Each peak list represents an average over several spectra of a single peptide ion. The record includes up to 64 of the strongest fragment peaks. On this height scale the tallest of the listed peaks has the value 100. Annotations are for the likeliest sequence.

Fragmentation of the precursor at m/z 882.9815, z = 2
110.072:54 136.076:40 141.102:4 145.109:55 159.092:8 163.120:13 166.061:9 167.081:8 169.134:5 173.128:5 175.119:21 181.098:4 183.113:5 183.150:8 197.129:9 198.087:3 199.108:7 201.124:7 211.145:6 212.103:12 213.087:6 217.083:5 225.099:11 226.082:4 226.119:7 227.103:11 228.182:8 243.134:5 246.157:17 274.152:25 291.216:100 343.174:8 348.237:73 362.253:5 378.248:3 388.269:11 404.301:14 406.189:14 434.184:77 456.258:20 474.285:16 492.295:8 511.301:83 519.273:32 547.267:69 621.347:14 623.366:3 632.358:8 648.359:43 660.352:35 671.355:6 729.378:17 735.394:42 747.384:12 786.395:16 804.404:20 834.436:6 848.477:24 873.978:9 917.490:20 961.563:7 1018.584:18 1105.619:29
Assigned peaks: 110.072 is imm(H), 136.076 is imm(Y), 145.109 is whole tag, 173.128 is int(LS-CO), 183.113 is int(LS-H2O), 201.124 is int(LS), 225.099 is int(SH), 246.157 is a1, 274.152 is b1, 291.216 is y1, 348.237 is y2, 406.189 is a2, 434.184 is b2, 511.301 is y3, 519.273 is a3, 547.267 is b3, 632.358 is a4, 648.359 is y4, 660.352 is b4, 729.378 is b5-H2O, 735.394 is y5, 747.384 is b5, 786.395 is b6-H2O, 804.404 is b6, 848.477 is y6, 873.978 is p-H2O^2+, 917.490 is b7, 961.563 is y7, 1018.584 is y8, 1105.619 is y9
Proposed peptide: (itraq4)-EC(cam)ILSGLLSHYGK(itraq4)
Posterior probability: 0.99
Other contenders: none
PTMs: an iTRAQ 4-plex tag on the N-terminus, carbamidomethylation on C2 and an iTRAQ 4-plex tag on K13
Molecular formula: C73[13C]6H129N19[15N]2O22S
Explained intensity: 78%

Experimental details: The analysed material came from Plasmodium falciparum. For these spectra the fragmentation method was HCD.